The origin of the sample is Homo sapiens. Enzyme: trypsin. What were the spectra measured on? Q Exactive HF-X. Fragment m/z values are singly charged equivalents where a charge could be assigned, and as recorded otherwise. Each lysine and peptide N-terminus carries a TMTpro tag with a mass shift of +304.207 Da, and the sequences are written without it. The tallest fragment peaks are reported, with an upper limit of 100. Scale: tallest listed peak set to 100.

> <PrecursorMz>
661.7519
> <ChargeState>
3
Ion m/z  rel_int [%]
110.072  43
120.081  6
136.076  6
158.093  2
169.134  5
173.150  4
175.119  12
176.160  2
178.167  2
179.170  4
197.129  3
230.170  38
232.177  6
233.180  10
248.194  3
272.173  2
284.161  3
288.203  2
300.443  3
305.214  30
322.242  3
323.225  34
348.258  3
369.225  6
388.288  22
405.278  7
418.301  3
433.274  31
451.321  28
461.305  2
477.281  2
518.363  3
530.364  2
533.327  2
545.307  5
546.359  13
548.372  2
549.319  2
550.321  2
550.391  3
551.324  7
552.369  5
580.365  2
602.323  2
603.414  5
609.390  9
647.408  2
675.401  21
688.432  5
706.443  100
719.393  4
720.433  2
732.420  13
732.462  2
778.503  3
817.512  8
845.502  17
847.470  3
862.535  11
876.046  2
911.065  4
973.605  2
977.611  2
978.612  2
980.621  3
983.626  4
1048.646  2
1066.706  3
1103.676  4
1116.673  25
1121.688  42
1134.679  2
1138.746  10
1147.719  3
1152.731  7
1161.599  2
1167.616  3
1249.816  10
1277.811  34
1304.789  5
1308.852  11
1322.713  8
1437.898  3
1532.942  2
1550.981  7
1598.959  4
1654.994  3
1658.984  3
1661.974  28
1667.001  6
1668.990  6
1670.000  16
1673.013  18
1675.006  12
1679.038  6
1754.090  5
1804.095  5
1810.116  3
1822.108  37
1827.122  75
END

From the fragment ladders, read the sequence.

Converting the precursor at m/z 661.7519 (3+) to neutral mass gives 1982.234 Da.

y ladder (C-terminus first), start = water + proton (19.018):
y1 451.321: +432.303 = K(+304.21)
y2 552.369: +101.048 = T
y3 609.390: +57.021 = G
y4 706.443: +97.053 = P
y5 1138.746: +432.303 = K(+304.21)
y7 1308.852: +170.106 = perhaps A + V, or G + L/I (order unknown)
y8 1437.898: +129.046 = E
y9 1550.981: +113.083 = L/I
From the last y ion up to MH+: 432.26 = Q with the terminal +304.21

The b ions, taken from the N-terminus, build up from a proton (1.007):
b1 433.274: +432.267 = Q with the terminal +304.21
b2 546.359: +113.085 = L/I
b3 675.401: +129.042 = E
b4 732.420: +57.019 = G
b5 845.502: +113.082 = L/I
b6 1277.811: +432.309 = K(+304.21)
b 1532.942: +255.131 = residues left unassigned
Gap from the last b ion to MH+ - H2O: 432.29 = K(+304.21)

The matched peptide reads QLEGLKPGTK and has a calculated mass of 1982.235 Da. The masses do not tell L from I, so that choice is not read from the ladders.

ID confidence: high
Assigned peaks: 451.321 = y1 | 552.369 = y2 | 609.390 = y3 | 706.443 = y4 | 1138.746 = y5 | 1308.852 = y7 | 1437.898 = y8 | 1550.981 = y9 | 433.274 = b1 | 546.359 = b2 | 675.401 = b3 | 732.420 = b4 | 845.502 = b5 | 1277.811 = b6 | 1532.942 = b9 | 688.432 = y4-H2O | 405.278 = a1 | 518.363 = a2 | 647.408 = a3 | 817.512 = a5 | 1249.816 = a6 | 603.414 = int(GLK) | 732.462 = int(EGLK) | 305.214 = whole tag